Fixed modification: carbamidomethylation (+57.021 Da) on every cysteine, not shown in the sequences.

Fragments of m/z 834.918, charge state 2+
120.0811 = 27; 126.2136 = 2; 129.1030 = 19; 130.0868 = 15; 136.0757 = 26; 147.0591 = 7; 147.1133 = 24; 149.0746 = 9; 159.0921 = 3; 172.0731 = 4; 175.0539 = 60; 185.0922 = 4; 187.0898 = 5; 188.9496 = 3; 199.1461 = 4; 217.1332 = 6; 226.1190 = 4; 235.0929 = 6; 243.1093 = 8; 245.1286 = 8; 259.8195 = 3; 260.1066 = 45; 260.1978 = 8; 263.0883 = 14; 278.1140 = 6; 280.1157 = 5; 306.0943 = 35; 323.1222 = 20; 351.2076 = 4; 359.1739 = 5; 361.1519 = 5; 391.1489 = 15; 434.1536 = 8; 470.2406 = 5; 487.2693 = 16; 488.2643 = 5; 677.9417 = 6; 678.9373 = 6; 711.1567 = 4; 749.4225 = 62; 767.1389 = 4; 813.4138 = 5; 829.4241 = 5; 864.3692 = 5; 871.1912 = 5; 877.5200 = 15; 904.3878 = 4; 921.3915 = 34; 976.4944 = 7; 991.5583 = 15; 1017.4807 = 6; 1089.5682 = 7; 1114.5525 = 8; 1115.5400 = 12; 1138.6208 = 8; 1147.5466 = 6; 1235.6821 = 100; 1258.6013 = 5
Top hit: (+43.01)-MMQPFNKPSGTFIK (confidence 99%)
Mods: carbamylation on the N-terminus | Intensity explained: 64% | Cleavages seen: 9 of 13 | Residues whose order the peaks leave open: P8-F12
Matched peaks: 120.0811 imm. F; 129.1030 y1-H2O; 130.0868 y1-NH3; 147.0591 a1; 147.1133 y1; 175.0539 b1; 185.0922 internal PS; 217.1332 internal PF-CO; 226.1190 internal QP; 245.1286 internal PF; 260.1066 internal MQ; 260.1978 y2; 306.0943 b2; 359.1739 internal PFN; 434.1536 b3; 487.2693 internal PFNK; 749.4225 y7; 877.5200 y8; 991.5583 y9; 1138.6208 y10; 1235.6821 y11

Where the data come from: organism=Homo sapiens. The sample: strain: HEK293T; material: cells; method: Q Exactive, data-dependent MS/MS. Cleavage enzyme: trypsin. The spectra were recorded with HCD fragmentation.